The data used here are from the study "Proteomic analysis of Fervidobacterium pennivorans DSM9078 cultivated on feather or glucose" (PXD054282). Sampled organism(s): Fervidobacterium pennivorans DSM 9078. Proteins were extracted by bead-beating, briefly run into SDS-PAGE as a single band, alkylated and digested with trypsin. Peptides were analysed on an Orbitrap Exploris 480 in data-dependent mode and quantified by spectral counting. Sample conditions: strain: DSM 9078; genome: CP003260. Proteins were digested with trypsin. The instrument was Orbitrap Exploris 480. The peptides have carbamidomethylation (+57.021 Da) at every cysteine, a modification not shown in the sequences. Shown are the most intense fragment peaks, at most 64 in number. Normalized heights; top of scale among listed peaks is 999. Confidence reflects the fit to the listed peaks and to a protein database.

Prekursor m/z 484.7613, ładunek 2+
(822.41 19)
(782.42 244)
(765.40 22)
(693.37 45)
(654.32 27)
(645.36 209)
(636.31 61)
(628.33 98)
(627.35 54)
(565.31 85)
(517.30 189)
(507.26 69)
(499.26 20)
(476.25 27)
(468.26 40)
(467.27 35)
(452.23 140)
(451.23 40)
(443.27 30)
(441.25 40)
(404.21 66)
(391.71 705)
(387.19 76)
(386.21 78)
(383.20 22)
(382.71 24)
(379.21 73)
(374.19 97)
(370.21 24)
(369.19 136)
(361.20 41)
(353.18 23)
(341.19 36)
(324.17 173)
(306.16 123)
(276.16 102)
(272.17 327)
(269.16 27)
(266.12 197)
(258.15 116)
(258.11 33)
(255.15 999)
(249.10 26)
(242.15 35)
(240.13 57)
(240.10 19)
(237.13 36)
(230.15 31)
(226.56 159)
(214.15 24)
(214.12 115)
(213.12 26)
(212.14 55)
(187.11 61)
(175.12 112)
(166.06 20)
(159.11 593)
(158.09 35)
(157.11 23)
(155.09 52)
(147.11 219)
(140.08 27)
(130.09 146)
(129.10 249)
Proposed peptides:
- SVHQIQEK (confidence 99%)
Elemental formula: C41H69N13O14
Backbone bonds with an ion: 7 of 7
Organism: Fervidobacterium pennivorans
Order not shown by the fragments: none
Assignments: {"y1-H2O": 129.10, "y1-NH3": 130.09, "y1": 147.11, "a2": 159.11, "b2": 187.11, "int. QI-CO": 214.15, "int. VH": 237.13, "int. QI": 242.15, "int. QE": 258.11, "y2-H2O": 258.15, "int. HQ": 266.12, "y2": 276.16, "b3-H2O": 306.16, "b3": 324.17, "int. QIQ": 370.21, "int. HQI": 379.21, "y6-H2O^2+": 382.71, "y6-NH3^2+": 383.20, "y3-H2O": 386.21, "y3-NH3": 387.19, "y6^2+": 391.71, "y3": 404.21, "y7^2+": 441.25, "b4": 452.23, "parent-NH3^2+": 476.25, "y4": 517.30, "b5": 565.31, "y5-H2O": 627.35, "y5-NH3": 628.33, "y5": 645.36, "b6": 693.37, "y6-NH3": 765.40, "y6": 782.42, "b7": 822.41}